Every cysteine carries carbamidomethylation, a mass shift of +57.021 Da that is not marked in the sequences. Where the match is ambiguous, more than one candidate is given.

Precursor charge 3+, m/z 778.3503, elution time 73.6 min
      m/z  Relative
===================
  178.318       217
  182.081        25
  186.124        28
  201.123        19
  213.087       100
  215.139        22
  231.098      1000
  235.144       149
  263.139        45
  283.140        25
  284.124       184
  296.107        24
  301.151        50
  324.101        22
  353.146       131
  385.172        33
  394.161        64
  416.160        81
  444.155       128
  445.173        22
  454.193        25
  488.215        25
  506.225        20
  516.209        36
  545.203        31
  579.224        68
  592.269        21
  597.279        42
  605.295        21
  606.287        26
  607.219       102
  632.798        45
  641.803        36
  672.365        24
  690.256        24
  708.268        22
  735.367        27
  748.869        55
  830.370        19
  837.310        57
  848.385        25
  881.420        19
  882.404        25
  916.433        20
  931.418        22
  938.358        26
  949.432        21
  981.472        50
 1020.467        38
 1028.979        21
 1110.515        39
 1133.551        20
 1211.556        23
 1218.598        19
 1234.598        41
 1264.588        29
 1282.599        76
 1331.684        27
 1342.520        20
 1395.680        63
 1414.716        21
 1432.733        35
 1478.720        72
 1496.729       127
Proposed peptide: VYGGETKM(ox)VETALTPDACYPD
P(correct): 0.99
Modified residues: oxidation on M8
Formula: C100H153N23O37S2
Theoretical neutral mass: 2332.0239 Da
Precursor error: +2.2 ppm
Measured neutral mass: 2332.029 Da
Fragment ions: {"y2-H2O+": 213.087, "int. LT": 215.139, "y2+": 231.098, "a2+": 235.144, "b2+": 263.139, "int. PDA": 284.124, "int. CY-CO": 296.107, "int. CY": 324.101, "int. TPDA": 385.172, "y3+": 394.161, "int. PDAC": 444.155, "b5-H2O+": 488.215, "b5+": 506.225, "b11-H2O++": 597.279, "b11++": 606.287, "y5-H2O+": 607.219, "b12-H2O++": 632.798, "b12++": 641.803, "b7+": 735.367, "b14++": 748.869, "y7+": 837.310, "b17-H2O++": 881.420, "b8+": 882.404, "y8+": 938.358, "b9+": 981.472, "b10+": 1110.515, "b11+": 1211.556, "b12-CH4SO+": 1218.598, "b12-H2O+": 1264.588, "b12+": 1282.599, "b13-CH4SO+": 1331.684, "b13+": 1395.680, "b14-CH4SO+": 1432.733, "b14-H2O+": 1478.720, "b14+": 1496.729}

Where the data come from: Sample from Homo sapiens. Digestion: chymotrypsin. These are HCD spectra.